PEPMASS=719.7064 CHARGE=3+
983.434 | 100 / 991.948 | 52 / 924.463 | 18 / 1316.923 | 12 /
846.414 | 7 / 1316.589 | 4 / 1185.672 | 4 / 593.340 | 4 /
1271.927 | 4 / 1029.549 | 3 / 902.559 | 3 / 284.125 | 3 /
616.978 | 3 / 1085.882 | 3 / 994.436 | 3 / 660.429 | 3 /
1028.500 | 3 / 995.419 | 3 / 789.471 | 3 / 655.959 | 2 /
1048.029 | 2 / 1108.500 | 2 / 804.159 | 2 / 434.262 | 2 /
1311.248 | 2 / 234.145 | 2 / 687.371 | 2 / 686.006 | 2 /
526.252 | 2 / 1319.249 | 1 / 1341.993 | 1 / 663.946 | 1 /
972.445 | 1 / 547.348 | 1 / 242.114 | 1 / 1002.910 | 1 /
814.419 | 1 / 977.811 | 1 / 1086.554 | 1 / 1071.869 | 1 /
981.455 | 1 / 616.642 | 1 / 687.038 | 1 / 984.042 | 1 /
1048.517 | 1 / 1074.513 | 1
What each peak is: y2 234.15 | y4 434.26 | y5 547.35 | y6 660.43 | y7 789.47 | y8 902.56 | y11 1185.67 | y11 2+ 593.34 | b8 972.45 | b9-H2O 2+ 526.25 | b10-H2O 1108.50 | a2 242.11
Ranking:
  (+57.02)-DPFDKPSQPGELEILSISK (prob. 0.35)
Neutral mass: 2156.097 Da

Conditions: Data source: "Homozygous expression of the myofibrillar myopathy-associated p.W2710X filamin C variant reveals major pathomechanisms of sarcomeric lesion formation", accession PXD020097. The sample was sourced from Mus musculus. The sample was digested using trypsin. Which instrument? Q Exactive.